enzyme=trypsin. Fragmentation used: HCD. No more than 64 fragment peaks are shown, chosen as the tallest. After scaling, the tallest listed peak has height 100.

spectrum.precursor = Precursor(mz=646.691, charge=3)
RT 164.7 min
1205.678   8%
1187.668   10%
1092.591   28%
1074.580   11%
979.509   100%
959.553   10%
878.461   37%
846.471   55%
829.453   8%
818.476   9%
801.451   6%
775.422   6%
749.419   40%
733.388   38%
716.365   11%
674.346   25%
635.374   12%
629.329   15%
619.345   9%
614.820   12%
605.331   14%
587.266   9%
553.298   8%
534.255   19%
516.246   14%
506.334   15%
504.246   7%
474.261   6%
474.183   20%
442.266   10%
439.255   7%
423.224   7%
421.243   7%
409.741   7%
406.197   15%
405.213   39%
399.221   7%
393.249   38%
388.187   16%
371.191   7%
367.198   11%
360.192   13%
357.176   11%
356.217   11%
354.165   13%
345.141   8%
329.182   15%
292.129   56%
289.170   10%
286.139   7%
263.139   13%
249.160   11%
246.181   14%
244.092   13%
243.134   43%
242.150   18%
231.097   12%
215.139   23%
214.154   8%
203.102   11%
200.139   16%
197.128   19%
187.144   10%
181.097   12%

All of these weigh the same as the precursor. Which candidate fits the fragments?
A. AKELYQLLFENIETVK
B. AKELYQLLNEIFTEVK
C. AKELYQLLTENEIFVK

Candidate C. The b and y ions that match come to 12 for A, 12 for B and 18 for C.

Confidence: almost certain
Matched peaks: 979.51 (y8), 292.13 (internal-YQ), 846.47 (b7), 243.13 (internal-EL), 749.42 (y6), 405.21 (internal-LYQ), 393.25 (y3), 733.39 (b6), 878.46 (y7), 1092.59 (y9), 215.14 (internal-LT), 474.18 (internal-TENE), 534.26 (internal-ELYQ), 197.13 (y3^2), 242.15 (internal-QL), 388.19 (internal-ELY-H2O), 200.14 (b2), 329.18 (b3), 506.33 (y4), 406.20 (internal-ELY), 246.18 (y2), 605.33 (b5), 244.09 (internal-EN), 231.10 (internal-TE), 635.37 (y5), 716.37 (b6-NH3), 357.18 (internal-NEI), 203.10 (internal-TE-CO), 367.20 (b6^2), 1074.58 (y9-H2O), 959.55 (b8), 187.14 (internal-LT-CO), 442.27 (b4), 1187.67 (y10-H2O), 818.48 (a7), 1205.68 (y10), 214.15 (internal-QL-CO), 345.14 (internal-TEN), 504.25 (internal-NEIF)